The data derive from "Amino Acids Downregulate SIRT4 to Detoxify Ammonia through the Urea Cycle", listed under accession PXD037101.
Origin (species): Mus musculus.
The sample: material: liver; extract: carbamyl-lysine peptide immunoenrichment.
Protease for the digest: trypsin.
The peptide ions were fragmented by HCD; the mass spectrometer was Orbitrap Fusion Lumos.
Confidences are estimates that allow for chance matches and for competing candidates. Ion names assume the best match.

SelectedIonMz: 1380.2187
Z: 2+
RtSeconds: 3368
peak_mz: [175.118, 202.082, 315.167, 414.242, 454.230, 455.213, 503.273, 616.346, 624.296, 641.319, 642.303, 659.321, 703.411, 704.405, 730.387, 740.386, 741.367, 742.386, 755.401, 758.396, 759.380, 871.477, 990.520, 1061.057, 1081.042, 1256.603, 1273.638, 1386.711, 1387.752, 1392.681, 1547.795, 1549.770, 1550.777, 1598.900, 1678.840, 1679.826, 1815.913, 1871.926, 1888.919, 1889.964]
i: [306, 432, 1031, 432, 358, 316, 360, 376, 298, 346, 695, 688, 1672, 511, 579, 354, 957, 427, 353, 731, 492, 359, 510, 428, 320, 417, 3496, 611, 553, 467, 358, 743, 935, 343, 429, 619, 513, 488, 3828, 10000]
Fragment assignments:
* 175.12 = y1
* 703.41 = y7
* 990.52 = y10
* 1273.64 = y13
* 1386.71 = y14
* 1549.77 = y15
* 1678.84 = y16
* 202.08 = b2
* 315.17 = b3
* 414.24 = b4
* 659.32 = b7
* 758.40 = b8
* 871.48 = b9
* 1256.60 = y13-NH3
* 1871.93 = y18-NH3
* 454.23 = b5-NH3
* 641.32 = b7-H2O
* 642.30 = b7-NH3
* 740.39 = b8-H2O
* 741.37 = b8-NH3
* 1550.78 = y15 M+1
ID: SNLVGMGVIPLEYLPGETADSLGLTGR
Confidence: near certain
Theoretical neutral mass: 2758.4211 Da
Mass error: +0.6 ppm
Bonds covered: 13 of 26
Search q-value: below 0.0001
Protein match: Cytoplasmic aconitate hydratase (Aco1, P28271)
Observed mass: 2758.423 Da
Order taken from the database: S1-N2, G5-G7, P10-L11, P15-E17, T18-D20, S21-G26